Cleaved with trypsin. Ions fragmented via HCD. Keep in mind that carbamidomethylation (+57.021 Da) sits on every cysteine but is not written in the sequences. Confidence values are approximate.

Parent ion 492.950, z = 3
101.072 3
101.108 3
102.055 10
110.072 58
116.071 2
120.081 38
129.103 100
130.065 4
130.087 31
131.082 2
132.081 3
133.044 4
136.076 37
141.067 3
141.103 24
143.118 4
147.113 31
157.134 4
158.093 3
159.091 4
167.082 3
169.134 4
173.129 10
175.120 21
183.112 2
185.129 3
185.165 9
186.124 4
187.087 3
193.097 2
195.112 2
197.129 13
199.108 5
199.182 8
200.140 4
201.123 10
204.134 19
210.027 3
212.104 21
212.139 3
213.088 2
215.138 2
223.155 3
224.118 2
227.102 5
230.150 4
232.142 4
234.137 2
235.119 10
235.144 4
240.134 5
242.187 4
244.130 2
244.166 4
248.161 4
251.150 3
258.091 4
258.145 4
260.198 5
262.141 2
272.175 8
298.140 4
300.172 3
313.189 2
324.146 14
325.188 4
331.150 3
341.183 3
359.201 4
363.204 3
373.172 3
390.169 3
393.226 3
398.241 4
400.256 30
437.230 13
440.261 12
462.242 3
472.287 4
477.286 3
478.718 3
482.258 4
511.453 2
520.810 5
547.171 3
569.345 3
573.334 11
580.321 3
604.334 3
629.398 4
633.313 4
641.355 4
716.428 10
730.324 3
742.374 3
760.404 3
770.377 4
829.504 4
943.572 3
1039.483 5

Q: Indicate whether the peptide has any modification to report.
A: No modification to report.

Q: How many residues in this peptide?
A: 13 amino acid residues.

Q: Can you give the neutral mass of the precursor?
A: 1475.828 Da, which is the difference m/z − 1.00728 multiplied by 3.

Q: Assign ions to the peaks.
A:
m/z 101.108: Imm-K
m/z 110.072: Imm-H
m/z 129.103: y1-18
m/z 130.087: y1-17
m/z 147.113: y1
m/z 159.091: Imm-W
m/z 186.124: y2-18
m/z 204.134: y2
m/z 272.175: a2
m/z 300.172: b2
m/z 325.188: PNI internal
m/z 393.226: y11^3
m/z 400.256: y4
m/z 437.230: b3
m/z 472.287: y9^2
m/z 520.810: y10^2
m/z 629.398: y6
m/z 716.428: y7

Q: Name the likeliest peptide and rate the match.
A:
  LWHPNISTKPVGK | 99%